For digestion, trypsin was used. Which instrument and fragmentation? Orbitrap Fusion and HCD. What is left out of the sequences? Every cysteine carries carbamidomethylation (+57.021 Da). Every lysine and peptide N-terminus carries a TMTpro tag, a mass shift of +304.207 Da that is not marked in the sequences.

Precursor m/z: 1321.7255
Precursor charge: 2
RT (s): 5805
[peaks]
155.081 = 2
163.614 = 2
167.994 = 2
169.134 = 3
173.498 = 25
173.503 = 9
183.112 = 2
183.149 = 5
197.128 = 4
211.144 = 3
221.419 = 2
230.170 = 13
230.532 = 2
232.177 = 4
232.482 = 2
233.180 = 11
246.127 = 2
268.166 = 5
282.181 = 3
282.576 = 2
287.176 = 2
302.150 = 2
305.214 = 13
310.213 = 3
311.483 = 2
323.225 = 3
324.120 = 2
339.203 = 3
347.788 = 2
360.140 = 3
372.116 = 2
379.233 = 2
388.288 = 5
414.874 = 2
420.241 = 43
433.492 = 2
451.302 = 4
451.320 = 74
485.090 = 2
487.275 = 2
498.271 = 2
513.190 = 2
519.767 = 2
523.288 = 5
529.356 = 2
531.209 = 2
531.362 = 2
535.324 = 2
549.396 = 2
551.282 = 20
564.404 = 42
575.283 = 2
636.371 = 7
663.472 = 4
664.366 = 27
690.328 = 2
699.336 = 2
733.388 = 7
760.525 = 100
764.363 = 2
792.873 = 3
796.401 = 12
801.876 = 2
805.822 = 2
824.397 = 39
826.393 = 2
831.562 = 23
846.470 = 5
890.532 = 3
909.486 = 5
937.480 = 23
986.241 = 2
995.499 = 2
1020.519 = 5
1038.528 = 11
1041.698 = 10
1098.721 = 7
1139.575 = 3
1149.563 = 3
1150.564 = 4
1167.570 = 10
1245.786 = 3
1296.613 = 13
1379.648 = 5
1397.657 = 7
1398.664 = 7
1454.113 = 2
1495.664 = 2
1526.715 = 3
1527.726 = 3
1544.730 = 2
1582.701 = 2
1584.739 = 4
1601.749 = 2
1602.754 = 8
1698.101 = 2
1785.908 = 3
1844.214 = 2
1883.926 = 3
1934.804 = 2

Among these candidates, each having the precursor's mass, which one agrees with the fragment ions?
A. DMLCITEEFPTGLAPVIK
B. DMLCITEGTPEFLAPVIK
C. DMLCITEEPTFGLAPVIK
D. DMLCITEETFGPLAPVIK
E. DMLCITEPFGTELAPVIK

Which one? D, DMLCITEETFGPLAPVIK. b and y ions matched in the spectrum: 13 for A, 12 for B, 13 for C, 19 for D and 12 for E.

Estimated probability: 0.99
Peak annotations:
760.525,y4
451.320,y1
420.241,b1
564.404,y2
824.397,b4
664.366,b3
831.562,y5
937.480,b5
551.282,b2
1296.613,b8
305.214,whole tag
796.401,a4
1038.528,b6
1167.570,b7
1041.698,y7
1398.664,b9 M+1
636.371,a3
1397.657,b9
1098.721,y8
1379.648,b9-H2O
1020.519,b6-H2O
909.486,a5
523.288,a2
183.149,internal-PL-CO
268.166,internal-GPL
1150.564,b7-H2O M+1
197.128,internal-PV
663.472,y3
1149.563,b7-H2O
310.213,internal-PVI
339.203,internal-GPLA
211.144,internal-PL
169.134,internal-PV-CO
1527.726,b10-H2O M+1
282.181,internal-PLA
1139.575,a7
1526.715,b10-H2O
1245.786,y9
360.140,internal-TEE
1601.749,b11
1544.730,b10
302.150,internal-FGP
379.233,internal-PLAP
155.081,internal-GP